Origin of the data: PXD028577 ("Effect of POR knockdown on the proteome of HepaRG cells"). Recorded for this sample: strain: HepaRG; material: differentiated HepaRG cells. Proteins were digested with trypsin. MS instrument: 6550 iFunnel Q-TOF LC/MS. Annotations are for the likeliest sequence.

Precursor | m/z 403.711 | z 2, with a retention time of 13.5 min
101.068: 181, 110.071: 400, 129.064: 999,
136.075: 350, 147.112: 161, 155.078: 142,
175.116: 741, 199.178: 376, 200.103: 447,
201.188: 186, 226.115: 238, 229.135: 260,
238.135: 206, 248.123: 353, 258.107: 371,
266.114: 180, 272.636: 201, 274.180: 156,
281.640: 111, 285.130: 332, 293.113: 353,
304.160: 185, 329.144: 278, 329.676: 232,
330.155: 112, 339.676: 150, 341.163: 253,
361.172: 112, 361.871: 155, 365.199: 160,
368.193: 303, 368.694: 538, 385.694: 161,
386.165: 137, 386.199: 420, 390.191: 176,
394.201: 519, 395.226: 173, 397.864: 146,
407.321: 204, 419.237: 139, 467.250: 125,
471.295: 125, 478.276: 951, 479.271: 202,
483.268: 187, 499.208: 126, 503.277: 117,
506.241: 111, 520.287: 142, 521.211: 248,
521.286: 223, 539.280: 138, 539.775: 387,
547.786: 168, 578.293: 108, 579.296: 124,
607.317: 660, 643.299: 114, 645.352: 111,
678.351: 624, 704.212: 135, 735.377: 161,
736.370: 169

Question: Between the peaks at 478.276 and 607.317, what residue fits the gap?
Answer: That is a gap of 129.041, so it matches glutamate (E) (residue mass 129.043).

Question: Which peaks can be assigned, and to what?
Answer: 129.064 (b2); 175.116 (y1); 200.103 (b3); 258.107 (int. GAE); 304.160 (y5^2); 329.144 (b4); 339.676 (y6^2); 368.193 (y7^2); 386.165 (b5); 478.276 (y4); 607.317 (y5); 678.351 (y6); 735.377 (y7)

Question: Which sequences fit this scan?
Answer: AGAEGFVR
Confidence in the match: very strong

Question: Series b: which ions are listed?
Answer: b2, b3, b4 and b5.